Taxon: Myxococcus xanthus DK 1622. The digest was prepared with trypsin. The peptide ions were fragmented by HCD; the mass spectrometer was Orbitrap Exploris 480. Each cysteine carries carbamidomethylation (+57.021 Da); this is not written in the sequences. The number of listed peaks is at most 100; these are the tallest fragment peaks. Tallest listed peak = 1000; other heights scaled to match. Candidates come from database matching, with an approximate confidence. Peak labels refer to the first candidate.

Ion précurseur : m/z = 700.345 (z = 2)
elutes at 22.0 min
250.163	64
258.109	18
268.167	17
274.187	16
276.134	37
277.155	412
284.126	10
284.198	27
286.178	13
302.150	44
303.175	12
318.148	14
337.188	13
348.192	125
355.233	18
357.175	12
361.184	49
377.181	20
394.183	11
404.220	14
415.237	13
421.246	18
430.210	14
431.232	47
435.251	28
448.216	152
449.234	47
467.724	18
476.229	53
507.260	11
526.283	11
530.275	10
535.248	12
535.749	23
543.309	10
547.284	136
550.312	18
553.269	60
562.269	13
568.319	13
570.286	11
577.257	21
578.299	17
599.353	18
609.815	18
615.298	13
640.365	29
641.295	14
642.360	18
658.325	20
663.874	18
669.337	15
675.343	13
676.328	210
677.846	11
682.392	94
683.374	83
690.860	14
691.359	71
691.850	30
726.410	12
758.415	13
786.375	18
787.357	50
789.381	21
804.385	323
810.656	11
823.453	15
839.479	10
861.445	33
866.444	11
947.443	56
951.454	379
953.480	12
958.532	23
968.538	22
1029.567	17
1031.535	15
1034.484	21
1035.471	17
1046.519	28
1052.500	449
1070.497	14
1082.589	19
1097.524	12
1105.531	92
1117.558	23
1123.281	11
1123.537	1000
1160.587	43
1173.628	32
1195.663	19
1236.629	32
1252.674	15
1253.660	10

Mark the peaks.
361.184 (y3), 448.216 (y4), 547.284 (y5), 676.328 (y6), 804.385 (y7), 951.454 (y8), 476.229 (y8^2), 1052.500 (y9), 1123.537 (y10), 562.269 (y10^2), 1236.629 (y11), 277.155 (b2), 348.192 (b3), 786.375 (y7-H2O), 787.357 (y7-NH3), 394.183 (y7-NH3^2), 1034.484 (y9-H2O), 1035.471 (y9-NH3), 1105.531 (y10-H2O), 553.269 (y10-H2O^2), 609.815 (y11-H2O^2), 431.232 (b4-H2O), 578.299 (b5-H2O), 258.109 (QE internal), 268.167 (IAT-H2O internal), 276.134 (FQ internal), 286.178 (IAT internal), 357.175 (QEV internal), 377.181 (TFQ internal)

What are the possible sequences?
YIATFQEVSGER (almost certain, 99%)
Probably mixed in: PEGSASLQLAVGDR, charge 2, m/z 700.36; its peaks: 284.126 (b3), 758.415 (y7), 958.532 (y9), 1029.567 (y10), 1173.628 (y12)